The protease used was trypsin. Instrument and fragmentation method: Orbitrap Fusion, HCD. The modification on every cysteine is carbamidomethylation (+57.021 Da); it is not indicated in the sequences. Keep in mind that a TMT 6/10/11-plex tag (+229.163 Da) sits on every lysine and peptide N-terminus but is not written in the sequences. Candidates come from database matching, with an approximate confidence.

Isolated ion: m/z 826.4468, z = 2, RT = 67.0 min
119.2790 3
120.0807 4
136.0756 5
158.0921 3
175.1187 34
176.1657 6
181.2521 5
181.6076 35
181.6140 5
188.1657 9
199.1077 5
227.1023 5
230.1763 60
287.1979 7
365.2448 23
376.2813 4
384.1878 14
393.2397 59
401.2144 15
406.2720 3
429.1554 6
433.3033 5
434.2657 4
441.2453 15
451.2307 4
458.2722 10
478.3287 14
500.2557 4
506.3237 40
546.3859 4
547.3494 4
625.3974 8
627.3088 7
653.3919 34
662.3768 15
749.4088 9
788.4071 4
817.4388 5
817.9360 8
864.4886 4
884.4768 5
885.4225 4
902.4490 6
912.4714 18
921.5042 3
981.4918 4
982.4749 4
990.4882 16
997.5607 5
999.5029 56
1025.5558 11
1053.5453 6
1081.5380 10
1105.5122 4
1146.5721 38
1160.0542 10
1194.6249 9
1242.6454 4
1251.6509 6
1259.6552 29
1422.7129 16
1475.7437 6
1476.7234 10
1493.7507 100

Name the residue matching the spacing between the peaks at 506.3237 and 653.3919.
It works out to 147.0682, which fits phenylalanine (F) (residue mass 147.0684).

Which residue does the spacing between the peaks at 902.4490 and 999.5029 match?
Delta = 97.0539; match: proline (P) (residue mass 97.0528).

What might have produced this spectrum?
YIFPNGCLPSVR (very high)

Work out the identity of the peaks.
120.08 → F immonium
136.08 → Y immonium
158.09 → y(1)-17
175.12 → y(1)
429.16 → internal PNGC
441.25 → y(4)-17
458.27 → y(4)
478.33 → a(2)
500.26 → y(9)^2
506.32 → b(2)
625.40 → a(3)
653.39 → b(3)
788.41 → y(7)
817.44 → precursor-18^2
817.94 → precursor-17^2
864.49 → b(5)
885.42 → y(8)-17
902.45 → y(8)
921.50 → b(6)
981.49 → y(9)-18
982.47 → y(9)-17
999.50 → y(9)
1053.55 → a(7)
1081.54 → b(7)
1146.57 → y(10)
1194.62 → b(8)
1259.66 → y(11)